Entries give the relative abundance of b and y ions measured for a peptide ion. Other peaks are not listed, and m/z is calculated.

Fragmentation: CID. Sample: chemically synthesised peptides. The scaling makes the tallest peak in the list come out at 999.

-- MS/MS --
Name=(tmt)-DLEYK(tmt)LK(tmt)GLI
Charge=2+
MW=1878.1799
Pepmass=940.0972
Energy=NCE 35
768.002, int 999 <y9^2>
874.550, int 609 <b9^2>
789.497, int 430 <b7^2>
818.008, int 340 <b8^2>
646.939, int 120 <y7^2>
1107.645, int 110 <b5>
1292.871, int 110 <y7>
659.465, int 100 <y4>
772.549, int 100 <y5>
587.324, int 90 <b3>
345.197, int 80 <b1>
711.460, int 80 <y8^2>
1220.729, int 80 <b6>
1534.997, int 60 <y9>
1129.807, int 50 <y6>
1421.913, int 50 <y8>
458.281, int 40 <b2>
750.387, int 40 <b4>
554.326, int 10 <b5^2>
565.407, int 10 <y6^2>
610.868, int 10 <b6^2>

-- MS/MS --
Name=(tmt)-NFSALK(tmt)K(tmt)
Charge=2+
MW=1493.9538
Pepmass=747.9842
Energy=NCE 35
733.534, int 999 <y2>
1004.687, int 970 <y5>
376.276, int 795 <y1>
344.213, int 766 <b1>
1119.693, int 621 <b6>
560.350, int 611 <b6^2>
1151.755, int 601 <y6>
491.282, int 592 <b2>
576.381, int 553 <y6^2>
917.655, int 543 <y4>
649.351, int 534 <b4>
578.314, int 495 <b3>
846.618, int 495 <y3>
762.435, int 378 <b5>
502.847, int 194 <y5^2>
459.331, int 126 <y4^2>

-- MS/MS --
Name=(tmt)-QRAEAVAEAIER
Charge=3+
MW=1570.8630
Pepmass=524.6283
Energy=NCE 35
578.320, int 999 <b9^2>
699.383, int 989 <b11^2>
542.801, int 849 <b8^2>
634.862, int 519 <b10^2>
358.229, int 450 <b1>
688.362, int 400 <y6>
488.283, int 370 <y4>
442.761, int 220 <b6^2>
617.325, int 220 <y5>
175.119, int 200 <y1>
478.280, int 200 <b7^2>
858.468, int 150 <y8>
393.227, int 130 <b5^2>
787.431, int 110 <y7>
257.669, int 100 <b2^2>
417.246, int 50 <y3>
785.447, int 50 <b5>
1155.632, int 50 <b9>
429.738, int 40 <y8^2>
514.330, int 40 <b2>
884.515, int 40 <b6>
1058.548, int 40 <y10>
304.162, int 30 <y2>
394.219, int 30 <y7^2>
494.259, int 30 <y9^2>
714.410, int 30 <b4>
293.187, int 20 <b3^2>
344.685, int 20 <y6^2>
529.777, int 20 <y10^2>
607.828, int 20 <y11^2>
955.552, int 20 <b7>
1084.595, int 20 <b8>
209.126, int 10 <y3^2>
987.511, int 10 <y9>

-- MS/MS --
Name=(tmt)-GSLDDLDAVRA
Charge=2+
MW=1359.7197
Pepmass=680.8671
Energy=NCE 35
945.473, int 999 <b7>
717.362, int 939 <b5>
416.262, int 839 <y4>
644.373, int 769 <y6>
602.335, int 569 <b4>
759.400, int 430 <y7>
636.343, int 360 <b10^2>
1016.510, int 170 <b8>
345.224, int 150 <y3>
487.308, int 70 <b3>
1115.578, int 70 <b9>
830.446, int 60 <b6>
374.224, int 50 <b2>
874.427, int 50 <y8>
531.289, int 40 <y5>
494.259, int 30 <y9^2>
987.511, int 30 <y9>
1074.543, int 30 <y10>
287.192, int 20 <b1>
246.156, int 10 <y2>

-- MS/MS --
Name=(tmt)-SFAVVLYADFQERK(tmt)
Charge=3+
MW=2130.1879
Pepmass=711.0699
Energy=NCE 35
468.777, int 999 <y5^2>
1195.656, int 200 <b9>
376.276, int 190 <y1>
846.529, int 160 <b6>
733.445, int 150 <b5>
634.376, int 120 <b4>
908.004, int 120 <y13^2>
535.308, int 90 <b3>
834.470, int 90 <y12^2>
878.467, int 90 <b13^2>
643.341, int 80 <y8^2>
798.951, int 80 <y11^2>
266.692, int 70 <y2^2>
699.883, int 70 <y9^2>
749.417, int 70 <y10^2>
661.419, int 60 <y3>
464.271, int 50 <b2>
526.290, int 50 <y6^2>
936.546, int 40 <y5>
1009.592, int 40 <b7>
1080.629, int 40 <b8>
317.202, int 30 <b1>
561.809, int 30 <y7^2>
1122.610, int 30 <y7>
331.213, int 20 <y3^2>
532.377, int 20 <y2>
789.478, int 20 <y4>
1051.573, int 20 <y6>
1285.674, int 20 <y8>
1398.758, int 20 <y9>
1497.826, int 20 <y10>
1342.724, int 10 <b10>
1599.826, int 10 <b12>

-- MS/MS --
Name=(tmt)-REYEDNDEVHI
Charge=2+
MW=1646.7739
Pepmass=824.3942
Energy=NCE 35
758.847, int 999 <b10^2>
1379.628, int 490 <b9>
922.447, int 480 <b5>
1151.517, int 390 <b7>
726.342, int 280 <y6>
640.783, int 270 <b8^2>
690.317, int 250 <b9^2>
576.262, int 210 <b7^2>
1280.559, int 210 <b8>
807.420, int 170 <b4>
269.161, int 140 <y2>
497.272, int 90 <y4>
368.229, int 50 <y3>
841.369, int 40 <y7>
1133.475, int 40 <y9>
386.271, int 30 <b1>
515.314, int 30 <b2>
678.377, int 30 <b3>
1036.490, int 30 <b6>
461.727, int 20 <b5^2>
518.748, int 20 <b6^2>
567.241, int 20 <y9^2>
631.762, int 20 <y10^2>
1262.517, int 20 <y10>
612.299, int 10 <y5>

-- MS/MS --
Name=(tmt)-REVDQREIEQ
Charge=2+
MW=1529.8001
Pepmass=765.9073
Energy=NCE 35
729.409, int 999 <b4>
802.405, int 649 <y6>
571.809, int 80 <b7^2>
692.873, int 50 <b9^2>
507.288, int 40 <b6^2>
386.271, int 30 <b1>
614.382, int 30 <b3>
628.351, int 30 <b8^2>
515.314, int 20 <b2>
573.275, int 20 <y9^2>
674.347, int 20 <y5>
917.432, int 20 <y7>
1016.501, int 20 <y8>
1145.543, int 20 <y9>
857.468, int 10 <b5>

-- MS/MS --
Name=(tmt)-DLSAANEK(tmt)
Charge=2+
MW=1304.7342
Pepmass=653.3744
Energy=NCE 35
848.468, int 999 <y6>
345.197, int 919 <b1>
376.276, int 829 <y1>
961.552, int 779 <y7>
761.435, int 639 <y5>
930.473, int 609 <b7>
545.313, int 579 <b3>
458.281, int 549 <b2>
619.361, int 529 <y3>
690.398, int 529 <y4>
616.350, int 440 <b4>
687.387, int 390 <b5>
801.430, int 320 <b6>
505.318, int 300 <y2>
345.703, int 80 <y4^2>
381.221, int 10 <y5^2>

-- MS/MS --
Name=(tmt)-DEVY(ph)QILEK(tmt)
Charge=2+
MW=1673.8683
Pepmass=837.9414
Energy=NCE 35
345.197, int 999 <b1>
376.276, int 949 <y1>
618.402, int 809 <y3>
1057.480, int 759 <b6>
505.318, int 749 <y2>
1170.565, int 749 <b7>
1299.607, int 739 <b8>
474.240, int 729 <b2>
1201.643, int 649 <y7>
816.338, int 589 <b4>
944.396, int 549 <b5>
573.308, int 519 <b3>
731.486, int 420 <y4>
1102.575, int 410 <y6>
859.545, int 240 <y5>
1330.686, int 80 <y8>
601.325, int 40 <y7^2>

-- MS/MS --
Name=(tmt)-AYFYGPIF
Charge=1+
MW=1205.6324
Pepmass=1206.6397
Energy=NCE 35
611.339, int 999 <b3>
774.402, int 739 <b4>
464.271, int 709 <b2>
831.424, int 519 <b5>
1041.561, int 190 <b7>
743.376, int 50 <y6>
928.477, int 40 <b6>
433.245, int 30 <y4>
596.308, int 30 <y5>
376.223, int 10 <y3>

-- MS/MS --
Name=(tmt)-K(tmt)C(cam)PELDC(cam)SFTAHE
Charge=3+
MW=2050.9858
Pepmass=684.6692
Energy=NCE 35
884.444, int 999 <b11^2>
848.926, int 579 <b10^2>
601.336, int 569 <b6^2>
798.402, int 300 <b9^2>
724.868, int 290 <b8^2>
285.119, int 140 <y2>
487.281, int 140 <b4^2>
543.823, int 80 <b5^2>
851.335, int 80 <y7>
587.428, int 50 <b1>
604.273, int 40 <y5>
356.156, int 30 <y3>
457.204, int 30 <y4>
374.233, int 20 <b2^2>
966.362, int 20 <y8>
1079.446, int 20 <y9>
1305.542, int 20 <y11>
294.218, int 10 <b1^2>
653.274, int 10 <y11^2>
747.459, int 10 <b2>
952.974, int 10 <b12^2>
973.554, int 10 <b4>
1201.665, int 10 <b6>

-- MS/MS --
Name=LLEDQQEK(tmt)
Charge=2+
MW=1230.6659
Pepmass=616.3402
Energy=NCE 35
376.276, int 999 <y1>
505.318, int 939 <y2>
633.377, int 699 <y3>
503.256, int 649 <y6^2>
876.462, int 649 <y5>
599.304, int 569 <b5>
1005.505, int 360 <y6>
727.362, int 300 <b6>
761.435, int 300 <y4>
856.405, int 270 <b7>
471.245, int 260 <b4>
559.798, int 240 <y7^2>
227.175, int 210 <b2>
356.218, int 180 <b3>
381.221, int 60 <y4^2>
438.735, int 40 <y5^2>

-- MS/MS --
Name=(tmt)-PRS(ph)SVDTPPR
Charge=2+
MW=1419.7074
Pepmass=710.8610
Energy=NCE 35
470.272, int 999 <y4>
951.450, int 719 <b6>
369.224, int 190 <y3>
272.172, int 70 <y2>
684.367, int 50 <y6>
771.400, int 40 <y7>
836.423, int 40 <b5>
483.324, int 30 <b2>
547.753, int 30 <y9^2>
575.279, int 30 <b8^2>
650.322, int 30 <b3>
1052.498, int 30 <b7>
526.752, int 20 <b7^2>
585.299, int 20 <y5>
938.398, int 20 <y8>
386.203, int 10 <y7^2>
737.354, int 10 <b4>
1246.603, int 10 <b9>

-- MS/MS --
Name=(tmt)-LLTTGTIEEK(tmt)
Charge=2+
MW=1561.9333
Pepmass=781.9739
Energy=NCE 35
1107.609, int 999 <y8>
343.254, int 919 <b1>
1220.694, int 839 <y9>
456.338, int 779 <b2>
1006.562, int 729 <y7>
634.361, int 599 <y3>
505.318, int 559 <y2>
905.514, int 529 <y6>
557.386, int 519 <b3>
1058.630, int 509 <b8>
747.445, int 450 <y4>
376.276, int 410 <y1>
1187.672, int 310 <b9>
816.503, int 280 <b6>
929.587, int 250 <b7>
848.493, int 240 <y5>
658.434, int 180 <b4>
715.455, int 180 <b5>
503.785, int 20 <y7^2>
610.850, int 20 <y9^2>